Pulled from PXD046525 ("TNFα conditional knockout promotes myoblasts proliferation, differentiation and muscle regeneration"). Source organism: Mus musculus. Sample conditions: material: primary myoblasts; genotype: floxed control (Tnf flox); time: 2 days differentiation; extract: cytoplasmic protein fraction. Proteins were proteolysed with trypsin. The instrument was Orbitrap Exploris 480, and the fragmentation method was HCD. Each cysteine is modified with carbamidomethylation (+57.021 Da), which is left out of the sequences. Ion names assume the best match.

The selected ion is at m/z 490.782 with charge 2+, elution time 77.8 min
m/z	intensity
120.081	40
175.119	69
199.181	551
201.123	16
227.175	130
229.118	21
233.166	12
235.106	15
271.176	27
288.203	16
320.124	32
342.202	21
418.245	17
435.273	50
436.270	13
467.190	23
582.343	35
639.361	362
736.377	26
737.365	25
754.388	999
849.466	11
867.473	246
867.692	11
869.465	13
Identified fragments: 120.081 = imm F, 175.119 = y1, 199.181 = a2, 201.123 = int. LD-CO, 227.175 = b2, 229.118 = int. LD, 271.176 = y2-NH3, 288.203 = y2, 320.124 = int. DGF, 342.202 = b3, 418.245 = y3-NH3, 435.273 = y3, 467.190 = int. DGFF, 582.343 = y4, 639.361 = y5, 736.377 = y6-H2O, 737.365 = y6-NH3, 754.388 = y6, 849.466 = y7-H2O, 867.473 = y7
Best match: LLDGFFIR, 99%
Theoretical neutral mass: 979.5491 Da | Intensity explained: 98% | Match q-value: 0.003 | Neutral mass: 979.549 Da